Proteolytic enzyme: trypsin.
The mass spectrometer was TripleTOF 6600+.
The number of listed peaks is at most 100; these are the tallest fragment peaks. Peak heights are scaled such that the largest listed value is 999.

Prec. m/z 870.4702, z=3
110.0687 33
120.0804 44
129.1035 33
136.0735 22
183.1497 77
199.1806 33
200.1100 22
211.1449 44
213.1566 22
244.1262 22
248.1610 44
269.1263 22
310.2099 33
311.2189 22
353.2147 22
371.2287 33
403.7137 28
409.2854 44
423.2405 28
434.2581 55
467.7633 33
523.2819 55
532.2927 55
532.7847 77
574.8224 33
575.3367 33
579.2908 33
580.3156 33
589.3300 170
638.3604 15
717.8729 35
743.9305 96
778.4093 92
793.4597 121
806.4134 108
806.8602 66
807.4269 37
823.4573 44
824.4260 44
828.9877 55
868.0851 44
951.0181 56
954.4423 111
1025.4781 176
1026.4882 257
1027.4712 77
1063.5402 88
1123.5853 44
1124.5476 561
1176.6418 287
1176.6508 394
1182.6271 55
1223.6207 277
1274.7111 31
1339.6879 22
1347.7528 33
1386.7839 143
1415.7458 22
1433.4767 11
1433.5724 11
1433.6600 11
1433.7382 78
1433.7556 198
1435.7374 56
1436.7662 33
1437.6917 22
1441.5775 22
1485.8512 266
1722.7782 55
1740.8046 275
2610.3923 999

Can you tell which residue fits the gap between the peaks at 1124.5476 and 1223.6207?
The match is valine (V): gap 99.0731, residue mass 99.0684.

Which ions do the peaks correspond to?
[(110.07, "Imm-H"), (120.08, "Imm-F"), (129.10, "y1-H2O+"), (183.15, "int LP-CO"), (211.14, "int LP"), (248.16, "y2+"), (310.21, "int PLV"), (371.23, "int KEL"), (403.71, "b7++"), (434.26, "y4+"), (467.76, "b8++"), (523.28, "b9-H2O++"), (532.29, "b9++"), (579.29, "b5+"), (580.32, "b10-NH3++"), (806.41, "b7+"), (954.44, "y8+"), (1025.48, "y9+"), (1123.59, "b20-NH3++"), (1124.55, "y10+"), (1176.65, "b10+"), (1223.62, "y11+"), (1386.78, "b12+"), (1415.75, "y13-H2O+"), (1433.76, "y13+"), (1485.85, "b13+")]

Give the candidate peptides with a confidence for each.
GHRVEQVKELPLVVADEFESVTK - very high, 99%

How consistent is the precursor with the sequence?
The mass error is +1.0 ppm, as the calculated m/z is 870.4693.